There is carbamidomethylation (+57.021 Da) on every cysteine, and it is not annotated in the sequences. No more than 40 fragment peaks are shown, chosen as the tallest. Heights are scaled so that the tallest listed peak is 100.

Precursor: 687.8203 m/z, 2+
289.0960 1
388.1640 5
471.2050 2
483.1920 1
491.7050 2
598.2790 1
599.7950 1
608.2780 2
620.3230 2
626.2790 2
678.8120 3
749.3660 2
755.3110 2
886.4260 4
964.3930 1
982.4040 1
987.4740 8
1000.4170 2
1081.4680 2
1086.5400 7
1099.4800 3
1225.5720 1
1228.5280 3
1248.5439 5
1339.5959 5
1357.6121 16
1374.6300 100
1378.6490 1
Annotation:
- 620.3230: y6
- 749.3660: y7
- 886.4260: y8
- 987.4740: y9
- 1086.5400: y10
- 289.0960: b2
- 388.1640: b3
- 755.3110: b6
- 1000.4170: b9
- 1099.4800: b10
- 1228.5280: b11
- 471.2050: b4-18
- 982.4040: b9-18
- 491.7050: b9-18(2+)
- 1081.4680: b10-18
- 678.8120: prec-18(2+)
- 1374.6300: prec
Peptide call: CQVTHEGSTVEK - 99%
Mods: only the fixed ones; Precursor error: +1.1 ppm; Backbone bonds with an ion: 8 of 11; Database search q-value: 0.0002

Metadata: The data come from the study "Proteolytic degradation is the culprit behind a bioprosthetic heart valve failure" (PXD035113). The sample was prepared from Homo sapiens. Peptides were produced with trypsin as the protease. Instrument: maXis.